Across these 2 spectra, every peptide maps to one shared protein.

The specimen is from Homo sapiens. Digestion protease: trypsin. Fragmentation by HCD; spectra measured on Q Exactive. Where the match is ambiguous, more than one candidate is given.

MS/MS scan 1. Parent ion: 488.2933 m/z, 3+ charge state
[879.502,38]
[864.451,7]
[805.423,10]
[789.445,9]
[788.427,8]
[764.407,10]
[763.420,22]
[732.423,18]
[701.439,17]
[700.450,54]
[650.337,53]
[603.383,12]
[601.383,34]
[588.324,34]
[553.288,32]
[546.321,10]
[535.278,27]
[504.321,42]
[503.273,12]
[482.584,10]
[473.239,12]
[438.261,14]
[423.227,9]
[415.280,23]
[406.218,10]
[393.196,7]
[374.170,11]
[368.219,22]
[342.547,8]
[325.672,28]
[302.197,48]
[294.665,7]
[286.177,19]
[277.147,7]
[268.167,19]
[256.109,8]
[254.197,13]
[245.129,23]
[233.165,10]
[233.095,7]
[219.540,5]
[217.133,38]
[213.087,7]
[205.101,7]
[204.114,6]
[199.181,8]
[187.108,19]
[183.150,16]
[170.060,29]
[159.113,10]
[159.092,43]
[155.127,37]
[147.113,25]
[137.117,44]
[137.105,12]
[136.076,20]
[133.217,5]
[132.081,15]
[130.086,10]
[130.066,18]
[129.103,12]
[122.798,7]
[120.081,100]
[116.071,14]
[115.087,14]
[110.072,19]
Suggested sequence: FGK[+8.0142]PDPIVSVIFK[+8.0142]
Estimated probability: 0.99
Competing matches: none
Peak assignments: 155.127 -> y1; 302.197 -> y2; 415.280 -> y3; 601.383 -> y5; 700.450 -> y6; 205.101 -> b2; 438.261 -> b4; 553.288 -> b5; 277.147 -> b5++; 650.337 -> b6; 325.672 -> b6++; 763.420 -> b7; 137.117 -> y1-H2O; 535.278 -> b5-H2O; 268.167 -> int(VSV-H2O); 286.177 -> int(VSV); 406.218 -> int(GK[+8.0142]PD); 423.227 -> int(PDPI); 120.081 -> immonium F

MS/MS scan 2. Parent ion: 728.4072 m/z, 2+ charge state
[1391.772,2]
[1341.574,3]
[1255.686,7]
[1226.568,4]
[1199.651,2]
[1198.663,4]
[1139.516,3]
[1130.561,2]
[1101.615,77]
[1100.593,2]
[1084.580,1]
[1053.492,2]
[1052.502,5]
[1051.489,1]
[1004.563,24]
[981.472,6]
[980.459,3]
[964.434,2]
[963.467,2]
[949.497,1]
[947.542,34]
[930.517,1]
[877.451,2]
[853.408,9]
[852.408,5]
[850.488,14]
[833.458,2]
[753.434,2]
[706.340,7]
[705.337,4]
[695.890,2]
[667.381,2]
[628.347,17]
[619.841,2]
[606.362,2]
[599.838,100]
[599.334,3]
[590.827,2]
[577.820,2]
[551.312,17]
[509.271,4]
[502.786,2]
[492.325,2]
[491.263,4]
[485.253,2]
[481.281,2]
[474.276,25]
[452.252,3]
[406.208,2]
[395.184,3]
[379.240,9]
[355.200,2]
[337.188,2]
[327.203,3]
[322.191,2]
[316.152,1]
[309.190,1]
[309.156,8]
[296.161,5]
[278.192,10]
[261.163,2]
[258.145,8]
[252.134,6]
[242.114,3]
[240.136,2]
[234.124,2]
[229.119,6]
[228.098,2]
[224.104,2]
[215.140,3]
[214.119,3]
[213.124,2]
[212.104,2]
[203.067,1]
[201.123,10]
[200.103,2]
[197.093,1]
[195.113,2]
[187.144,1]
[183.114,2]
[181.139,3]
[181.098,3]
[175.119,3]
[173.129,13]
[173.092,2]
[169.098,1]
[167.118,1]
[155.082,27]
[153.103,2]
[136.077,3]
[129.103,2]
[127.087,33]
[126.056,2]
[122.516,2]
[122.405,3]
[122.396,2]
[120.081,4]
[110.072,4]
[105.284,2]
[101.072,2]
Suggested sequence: SLGPPGPPFNITPR[+6.0201]
Estimated probability: 0.99
Competing matches: none
Peak assignments: 181.139 -> y1; 278.192 -> y2; 379.240 -> y3; 492.325 -> y4; 606.362 -> y5; 753.434 -> y6; 850.488 -> y7; 947.542 -> y8; 474.276 -> y8++; 1004.563 -> y9; 502.786 -> y9++; 1101.615 -> y10; 551.312 -> y10++; 1198.663 -> y11; 599.838 -> y11++; 1255.686 -> y12; 628.347 -> y12++; 201.123 -> b2; 258.145 -> b3; 355.200 -> b4; 452.252 -> b5; 509.271 -> b6; 261.163 -> y2-NH3; 833.458 -> y7-NH3; 930.517 -> y8-NH3; 1084.580 -> y10-NH3; 590.827 -> y11-H2O++; 619.841 -> y12-NH3++; 183.114 -> b2-H2O; 240.136 -> b3-H2O; 337.188 -> b4-H2O; 491.263 -> b6-H2O; 173.129 -> a2; 327.203 -> a4; 127.087 -> int(GP-CO); 155.082 -> int(GP); 167.118 -> int(PP-CO); 187.144 -> int(IT-CO); 195.113 -> int(PP); 215.140 -> int(IT); 252.134 -> int(GPP); 309.156 -> int(GPPG); 120.081 -> immonium F

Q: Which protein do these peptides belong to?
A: Myoferlin (MYOF, Q9NZM1).